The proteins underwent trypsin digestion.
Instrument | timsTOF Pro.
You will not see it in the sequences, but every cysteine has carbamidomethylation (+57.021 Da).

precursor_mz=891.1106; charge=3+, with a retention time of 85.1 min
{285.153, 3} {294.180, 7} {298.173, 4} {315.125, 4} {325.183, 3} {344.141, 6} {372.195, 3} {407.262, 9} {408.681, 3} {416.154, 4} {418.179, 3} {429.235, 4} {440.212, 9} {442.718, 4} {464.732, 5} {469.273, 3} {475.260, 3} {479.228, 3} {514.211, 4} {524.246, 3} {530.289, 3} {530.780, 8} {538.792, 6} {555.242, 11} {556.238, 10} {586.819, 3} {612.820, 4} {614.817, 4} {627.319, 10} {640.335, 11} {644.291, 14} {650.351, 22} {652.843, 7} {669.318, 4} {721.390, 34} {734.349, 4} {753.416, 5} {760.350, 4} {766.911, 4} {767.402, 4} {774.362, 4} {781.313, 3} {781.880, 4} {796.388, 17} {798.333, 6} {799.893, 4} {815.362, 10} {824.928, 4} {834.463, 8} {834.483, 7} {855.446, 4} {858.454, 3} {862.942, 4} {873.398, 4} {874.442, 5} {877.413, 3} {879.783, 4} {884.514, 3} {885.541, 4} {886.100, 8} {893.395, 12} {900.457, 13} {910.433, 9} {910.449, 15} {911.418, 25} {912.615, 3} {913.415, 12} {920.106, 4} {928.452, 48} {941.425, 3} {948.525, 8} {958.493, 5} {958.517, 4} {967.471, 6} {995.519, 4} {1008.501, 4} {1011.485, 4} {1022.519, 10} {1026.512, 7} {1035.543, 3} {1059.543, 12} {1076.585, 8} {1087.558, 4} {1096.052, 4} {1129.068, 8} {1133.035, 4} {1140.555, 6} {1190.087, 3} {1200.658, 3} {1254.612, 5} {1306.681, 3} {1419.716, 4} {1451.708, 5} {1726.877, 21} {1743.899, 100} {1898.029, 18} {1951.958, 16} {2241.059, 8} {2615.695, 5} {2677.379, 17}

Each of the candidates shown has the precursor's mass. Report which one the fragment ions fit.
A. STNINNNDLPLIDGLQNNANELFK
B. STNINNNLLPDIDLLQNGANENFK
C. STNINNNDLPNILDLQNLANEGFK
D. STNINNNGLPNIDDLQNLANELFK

STNINNNGLPNIDDLQNLANELFK, labeled D. The b and y ions that match come to 5 for A, 3 for B, 2 for C and 15 for D.

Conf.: very high, 99%
Peaks accounted for: 294.180 y_2, 407.262 y_3, 440.212 int. PNID, 538.792 y_9^2, 555.242 int. PNIDD, 586.819 y_10-17^2, 644.291 b_6, 650.351 y_5, 652.843 y_11^2, 721.390 y_6, 766.911 y_13^2, 798.333 b_8-17, 815.362 b_8, 834.463 y_7, 900.457 a_9, 910.433 b_9-18, 911.418 b_9-17, 928.452 b_9, 948.525 y_8, 1059.543 y_9-17, 1076.585 y_9, 1419.716 y_12, 1726.877 y_15-17, 1743.899 y_15